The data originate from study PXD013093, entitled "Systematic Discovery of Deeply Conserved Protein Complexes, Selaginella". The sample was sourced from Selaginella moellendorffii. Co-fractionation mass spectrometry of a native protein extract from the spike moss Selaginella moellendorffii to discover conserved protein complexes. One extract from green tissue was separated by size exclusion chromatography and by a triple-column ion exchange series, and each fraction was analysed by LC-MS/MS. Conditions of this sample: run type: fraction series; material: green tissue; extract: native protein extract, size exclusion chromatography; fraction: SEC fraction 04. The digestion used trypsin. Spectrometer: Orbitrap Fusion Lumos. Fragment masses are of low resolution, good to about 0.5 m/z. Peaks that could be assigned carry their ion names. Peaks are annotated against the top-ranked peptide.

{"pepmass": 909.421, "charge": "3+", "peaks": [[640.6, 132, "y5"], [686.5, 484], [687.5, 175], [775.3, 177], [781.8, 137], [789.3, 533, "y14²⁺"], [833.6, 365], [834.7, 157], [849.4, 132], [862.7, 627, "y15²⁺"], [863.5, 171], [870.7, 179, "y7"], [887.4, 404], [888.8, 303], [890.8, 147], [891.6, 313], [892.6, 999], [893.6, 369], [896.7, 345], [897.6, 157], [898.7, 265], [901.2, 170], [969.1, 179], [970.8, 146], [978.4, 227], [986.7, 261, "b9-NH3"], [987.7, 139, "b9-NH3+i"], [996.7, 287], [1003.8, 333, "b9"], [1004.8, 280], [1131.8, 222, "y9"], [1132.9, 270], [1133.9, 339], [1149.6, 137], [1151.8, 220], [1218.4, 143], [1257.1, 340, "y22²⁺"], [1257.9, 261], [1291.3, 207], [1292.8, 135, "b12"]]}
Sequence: DVEDNFAIVFAAM[Oxidation]GVNM[Oxidation]ETAQFFK
Posterior probability: 0.90
Other possibilities: nothing close
Elemental formula: C122H180N28O39S2
Share of listed intensity explained: 27%
Bond coverage: 7 of 23
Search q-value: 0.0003
Neutral mass: 2725.241 Da
Order not shown by the fragments: D1-V2, E3-V9, M13-V15, N16-M17, E18-T19, A20-K24